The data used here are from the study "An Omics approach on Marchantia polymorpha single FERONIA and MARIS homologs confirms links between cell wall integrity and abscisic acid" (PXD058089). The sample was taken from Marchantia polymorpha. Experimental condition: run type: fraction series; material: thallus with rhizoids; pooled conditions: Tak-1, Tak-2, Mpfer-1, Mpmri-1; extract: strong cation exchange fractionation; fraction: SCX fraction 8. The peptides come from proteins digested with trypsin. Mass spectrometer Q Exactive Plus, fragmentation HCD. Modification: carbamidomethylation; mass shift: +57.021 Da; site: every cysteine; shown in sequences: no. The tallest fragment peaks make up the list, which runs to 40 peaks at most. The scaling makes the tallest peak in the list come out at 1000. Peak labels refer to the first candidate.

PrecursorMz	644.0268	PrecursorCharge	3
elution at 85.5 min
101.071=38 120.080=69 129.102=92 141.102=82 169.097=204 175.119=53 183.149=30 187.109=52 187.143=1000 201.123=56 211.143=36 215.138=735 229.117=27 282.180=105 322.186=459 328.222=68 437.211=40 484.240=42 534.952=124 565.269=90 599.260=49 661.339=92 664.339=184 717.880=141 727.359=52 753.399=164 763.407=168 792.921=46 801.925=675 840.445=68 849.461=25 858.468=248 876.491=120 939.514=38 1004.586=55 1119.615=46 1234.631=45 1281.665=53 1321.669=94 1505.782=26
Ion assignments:
- 187.143: a2
- 215.138: b2
- 801.925: y14^2
- 322.186: y2
- 858.468: y15^2
- 169.097: internal PA
- 664.339: y5
- 763.407: y6
- 753.399: y13^2
- 717.880: y12^2
- 534.952: y14^3
- 876.491: y7
- 282.180: internal LPA
- 1321.669: y11
- 661.339: y11^2
- 565.269: y4
- 141.102: internal PA-28
- 120.080: immonium F
- 328.222: b3
- 201.123: internal LS
- 1004.586: y8
- 175.119: y1
- 599.260: internal PALSDD
- 1119.615: y9
- 792.921: y14-18^2
- 1234.631: y10
- 484.240: internal PALSD
- 437.211: y3
- 101.071: immonium Q
- 211.143: internal LP
- 183.149: internal LP-28
- 1505.782: y13
- 849.461: y15-18^2
Best match: TILPALSDDKLVVQDFR
Confidence: firm, 99%
Close rivals: none
Precursor error: +0.7 ppm
Matched intensity: 93%
From protein: non-specific serine/threonine protein kinase (AXG93_2752s1760, A0A176VUW8)
Position in protein: 201-217
Protein's organism: Marchantia polymorpha
Observed mass: 1929.059 Da